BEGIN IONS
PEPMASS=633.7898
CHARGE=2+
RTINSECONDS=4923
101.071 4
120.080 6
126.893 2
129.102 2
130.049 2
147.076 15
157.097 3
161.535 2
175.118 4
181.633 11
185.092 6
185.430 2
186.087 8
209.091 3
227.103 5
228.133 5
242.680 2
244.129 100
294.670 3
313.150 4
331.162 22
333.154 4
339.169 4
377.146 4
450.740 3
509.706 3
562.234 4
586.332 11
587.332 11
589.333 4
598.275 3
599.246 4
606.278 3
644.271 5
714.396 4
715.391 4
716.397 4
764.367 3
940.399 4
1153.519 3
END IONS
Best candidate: ANFNDVFGASPQ (99%)
Calculated mass: 1265.5677 Da
Error: -2.1 ppm
Cleavages seen: 7 of 11
Fragment ions:
m/z 147.08: y1
m/z 244.13: y2
m/z 331.16: y3
m/z 606.28: y6
m/z 186.09: b2
m/z 333.15: b3
m/z 562.23: b5
m/z 130.05: y1-NH3
m/z 227.10: y2-NH3
m/z 313.15: y3-H2O
m/z 644.27: b6-NH3
m/z 157.10: int. SP-CO
m/z 185.09: int. SP
m/z 377.15: int. FND
m/z 101.07: Imm-Q
m/z 120.08: Imm-F

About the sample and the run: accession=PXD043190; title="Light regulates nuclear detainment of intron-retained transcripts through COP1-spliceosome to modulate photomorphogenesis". The sample was obtained from Arabidopsis thaliana. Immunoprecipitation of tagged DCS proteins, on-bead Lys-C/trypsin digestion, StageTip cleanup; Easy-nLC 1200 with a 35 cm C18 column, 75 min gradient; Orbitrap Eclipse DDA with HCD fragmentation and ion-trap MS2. The sample: genotype: DCS1 overexpression (YFP tag); treatment: immunoprecipitation bait DCS1 (YFP tag). Digestion protease: trypsin. Fragmentation used: HCD.